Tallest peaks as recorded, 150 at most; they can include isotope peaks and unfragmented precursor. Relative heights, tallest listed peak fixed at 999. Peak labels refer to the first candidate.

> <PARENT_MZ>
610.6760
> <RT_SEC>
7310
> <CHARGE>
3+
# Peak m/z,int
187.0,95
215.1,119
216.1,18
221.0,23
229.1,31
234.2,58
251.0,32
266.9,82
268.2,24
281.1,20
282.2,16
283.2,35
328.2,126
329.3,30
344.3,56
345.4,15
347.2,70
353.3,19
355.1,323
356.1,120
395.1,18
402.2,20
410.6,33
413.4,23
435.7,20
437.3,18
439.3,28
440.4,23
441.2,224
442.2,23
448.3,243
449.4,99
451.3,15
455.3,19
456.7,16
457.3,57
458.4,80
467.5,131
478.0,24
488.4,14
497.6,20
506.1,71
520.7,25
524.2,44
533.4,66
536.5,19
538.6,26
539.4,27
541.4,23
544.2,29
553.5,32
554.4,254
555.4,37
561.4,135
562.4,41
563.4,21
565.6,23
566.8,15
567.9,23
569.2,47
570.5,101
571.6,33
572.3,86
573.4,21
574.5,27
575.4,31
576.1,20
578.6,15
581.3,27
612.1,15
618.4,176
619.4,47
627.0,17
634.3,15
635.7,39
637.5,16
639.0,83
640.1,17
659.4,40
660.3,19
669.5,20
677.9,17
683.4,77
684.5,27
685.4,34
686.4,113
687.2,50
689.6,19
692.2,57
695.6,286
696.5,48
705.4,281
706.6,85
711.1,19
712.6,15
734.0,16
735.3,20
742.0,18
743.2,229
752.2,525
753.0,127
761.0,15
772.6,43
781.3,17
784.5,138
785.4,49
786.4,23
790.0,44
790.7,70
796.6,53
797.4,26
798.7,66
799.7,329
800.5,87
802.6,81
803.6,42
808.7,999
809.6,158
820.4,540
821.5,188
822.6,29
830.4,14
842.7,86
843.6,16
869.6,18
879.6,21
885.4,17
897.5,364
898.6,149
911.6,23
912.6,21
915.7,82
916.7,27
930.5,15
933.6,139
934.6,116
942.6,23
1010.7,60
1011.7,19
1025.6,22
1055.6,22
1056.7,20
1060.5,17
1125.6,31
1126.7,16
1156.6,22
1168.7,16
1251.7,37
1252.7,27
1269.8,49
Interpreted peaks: a2 = 187.0, b2 = 215.1, y2 = 234.2, b3 = 328.2, y3 = 347.2, b4 = 441.2, b4 isotope = 442.2, y4 = 448.3, y9^2+ = 467.5, b5 = 554.4, b5 isotope = 555.4, y5 = 561.4, y5 isotope = 562.4, y11-H2O^2+ = 572.3, y11^2+ = 581.3, y6 = 618.4, y6 isotope = 619.4, y12^2+ = 639.0, b6 = 669.5, y13-H2O^2+ = 686.4, y13^2+ = 695.6, y7 = 705.4, y7 isotope = 706.6, y14^2+ = 752.2, b7 = 784.5, b7 isotope = 785.4, y15^2+ = 808.7, y8 = 820.4, y8 isotope = 821.5, b16^2+ = 842.7, b8 = 897.5, b8 isotope = 898.6, y9 = 933.6, b9 = 1010.7, b9 isotope = 1011.7, b10 = 1125.6, b10 isotope = 1126.7
Hits: {"DVILIDDILDSGITLSK": 0.99}
Chemical formula: C81H140N18O29 | Bonds covered: 15 of 16 | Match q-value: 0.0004 | Neutral mass: 1829.006 Da

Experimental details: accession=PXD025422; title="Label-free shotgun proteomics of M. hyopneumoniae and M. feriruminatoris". The study's record names Mesomycoplasma hyopneumoniae 232 and Mycoplasma feriruminatoris. Experimental condition: strain: 232; material: cells; medium: Hayflick medium without glucose with 0.5% sodium pyruvate; time: 48 h growth. Proteins were subjected to digestion with trypsin. Recorded with CID fragmentation (instrument: LTQ Orbitrap Velos). Fragment masses are of low resolution, good to about 0.5 m/z.